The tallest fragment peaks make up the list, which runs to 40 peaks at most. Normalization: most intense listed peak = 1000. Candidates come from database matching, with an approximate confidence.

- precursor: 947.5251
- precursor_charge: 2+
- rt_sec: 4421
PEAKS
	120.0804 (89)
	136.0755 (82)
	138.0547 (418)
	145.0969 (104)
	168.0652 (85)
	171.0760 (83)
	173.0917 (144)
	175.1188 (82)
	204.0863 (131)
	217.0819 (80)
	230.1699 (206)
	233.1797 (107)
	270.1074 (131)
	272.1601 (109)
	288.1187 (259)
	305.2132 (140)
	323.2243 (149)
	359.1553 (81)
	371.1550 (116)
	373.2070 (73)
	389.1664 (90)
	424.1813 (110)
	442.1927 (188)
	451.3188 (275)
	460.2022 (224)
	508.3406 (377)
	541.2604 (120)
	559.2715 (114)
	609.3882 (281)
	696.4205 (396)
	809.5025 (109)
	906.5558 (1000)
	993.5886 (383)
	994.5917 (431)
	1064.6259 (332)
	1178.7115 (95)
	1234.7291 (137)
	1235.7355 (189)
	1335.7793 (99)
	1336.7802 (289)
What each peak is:
906.5558  y6
994.5917  y7 M+1
696.4205  y4
993.5886  y7
508.3406  y2
1064.6259  y8
609.3882  y3
451.3188  y1
288.1187  b3
460.2022  b5
1235.7355  y10 M+1
442.1927  b5-H2O
173.0917  b2
305.2132  whole tag
1234.7291  y10
270.1074  b3-H2O
541.2604  b6-H2O
371.1550  b4-H2O
559.2715  b6
809.5025  y5
272.1601  internal TAV
145.0969  a2
1335.7793  y11
389.1664  b4
359.1553  internal ADTA
217.0819  internal DT
373.2070  internal TAVT
Ranked matches:
  TADTAVTGLASPLSTGK(+304.21)	0.99
Mods: a TMTpro tag on K17
Chemical formula: C75[13C]7H141N19[15N]2O29
Calculated monoisotopic mass: 1893.0380 Da
Cleavages seen: 14 of 16
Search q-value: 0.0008
Protein match: Collagen alpha-1(XV) chain (COL15A1, P39059)
Neutral mass: 1893.036 Da

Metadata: The sample originates from Homo sapiens. Cleaved with trypsin. Acquisition details: instrument Orbitrap Exploris 480, fragmentation HCD.